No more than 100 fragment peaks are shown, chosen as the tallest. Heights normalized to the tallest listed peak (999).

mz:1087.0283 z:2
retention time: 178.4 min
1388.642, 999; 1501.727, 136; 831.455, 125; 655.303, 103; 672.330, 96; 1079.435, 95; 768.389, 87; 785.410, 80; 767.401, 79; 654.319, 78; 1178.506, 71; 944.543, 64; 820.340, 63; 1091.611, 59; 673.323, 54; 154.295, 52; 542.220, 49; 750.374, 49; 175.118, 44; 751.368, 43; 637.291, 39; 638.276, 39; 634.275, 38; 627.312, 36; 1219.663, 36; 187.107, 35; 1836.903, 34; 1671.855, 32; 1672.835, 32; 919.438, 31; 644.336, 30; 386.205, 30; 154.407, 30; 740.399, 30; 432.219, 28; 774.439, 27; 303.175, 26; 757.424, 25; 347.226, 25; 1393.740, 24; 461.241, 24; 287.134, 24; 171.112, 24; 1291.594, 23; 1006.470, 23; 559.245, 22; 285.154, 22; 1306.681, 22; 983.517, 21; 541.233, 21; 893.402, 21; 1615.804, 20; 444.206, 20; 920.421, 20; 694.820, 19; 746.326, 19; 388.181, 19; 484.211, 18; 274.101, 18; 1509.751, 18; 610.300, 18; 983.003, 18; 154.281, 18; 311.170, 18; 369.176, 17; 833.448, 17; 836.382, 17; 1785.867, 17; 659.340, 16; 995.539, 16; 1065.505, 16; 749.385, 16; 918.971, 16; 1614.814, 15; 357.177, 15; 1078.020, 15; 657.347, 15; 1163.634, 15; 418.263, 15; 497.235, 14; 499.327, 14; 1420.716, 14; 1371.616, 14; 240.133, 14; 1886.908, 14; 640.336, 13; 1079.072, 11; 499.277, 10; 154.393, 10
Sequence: SAQTNGLIPIVC[Carbamidomethyl]VGESDEQR
Confidence in the match: 0.99
Modified residues: carbamidomethylation on C12
Formula: C89H149N27O34S
Calculated monoisotopic mass: 2172.0481 Da
Precursor error: -2.8 ppm
Bond coverage: 14 of 19
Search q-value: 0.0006
Observed mass: 2172.042 Da
Order taken from the database: S1-Q3, C12-V13, G14-E15, S16-D17
Ion assignments:
171.112  internal GL
175.118  y1
274.101  internal GES
285.154  internal NGL
287.134  b3
303.175  y2
386.205  internal TNGL
388.181  b4
432.219  y3
484.211  b5-H2O
541.233  b6-H2O
542.220  b6-NH3
559.245  b6
634.275  y5
637.291  y11-H2O^2
644.336  a7
654.319  b7-H2O
655.303  b7-NH3
672.330  b7
694.820  y12^2
751.368  y13^2
767.401  b8-H2O
768.389  b8-NH3
785.410  b8
820.340  y7
995.539  b10
1078.020  parent-H2O^2
1079.435  y9
1178.506  y10
1291.594  y11
1371.616  y12-NH3
1388.642  y12
1501.727  y13
1614.814  y14
1615.804  y14+i
1671.855  y15
1785.867  y16
1886.908  y17

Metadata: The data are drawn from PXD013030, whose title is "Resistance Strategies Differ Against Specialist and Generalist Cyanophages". Sample conditions: organism: Synechococcus; treatment: cyanophage infection. The peptides come from proteins digested with trypsin. These are HCD spectra acquired on Q Exactive.